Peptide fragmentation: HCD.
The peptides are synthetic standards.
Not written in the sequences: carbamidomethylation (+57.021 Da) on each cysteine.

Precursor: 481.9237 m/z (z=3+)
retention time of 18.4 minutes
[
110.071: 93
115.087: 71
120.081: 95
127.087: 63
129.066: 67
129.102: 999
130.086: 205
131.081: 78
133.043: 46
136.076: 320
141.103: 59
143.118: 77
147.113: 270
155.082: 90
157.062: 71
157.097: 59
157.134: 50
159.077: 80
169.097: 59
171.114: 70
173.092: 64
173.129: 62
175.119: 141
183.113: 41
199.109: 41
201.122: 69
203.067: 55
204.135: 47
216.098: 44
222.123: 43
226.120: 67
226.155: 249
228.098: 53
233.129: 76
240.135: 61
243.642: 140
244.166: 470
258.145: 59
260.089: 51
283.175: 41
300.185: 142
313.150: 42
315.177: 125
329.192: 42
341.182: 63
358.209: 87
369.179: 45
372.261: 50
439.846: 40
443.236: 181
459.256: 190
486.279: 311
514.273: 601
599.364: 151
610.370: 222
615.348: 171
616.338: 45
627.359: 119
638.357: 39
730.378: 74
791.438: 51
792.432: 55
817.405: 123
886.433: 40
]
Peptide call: SARQAISDGVTNPK
Assignment confidence: secure, 99%
Chemical formula: C59H102N20O22
Precursor error: +1.0 ppm
Explained intensity: 62%
Backbone bonds with an ion: 12 of 13
Order not fixed by the main ion series: S1-A2
Marked peaks:
  129.102 y1-H2O+
  130.086 y1-NH3+
  131.081 a2+
  147.113 y1+
  159.077 b2+
  222.123 b4++
  226.155 y2-H2O+
  240.135 int. GVT-H2O
  244.166 y2+
  258.145 int. GVT
  260.089 int. SDG
  313.150 int. TNP
  315.177 b3+
  341.182 y3-NH3+
  358.209 y3+
  443.236 b4+
  459.256 y4+
  486.279 a5+
  514.273 b5+
  599.364 a6+
  615.348 y6+
  627.359 b6+
  730.378 y7+
  817.405 y8+
  886.433 b9+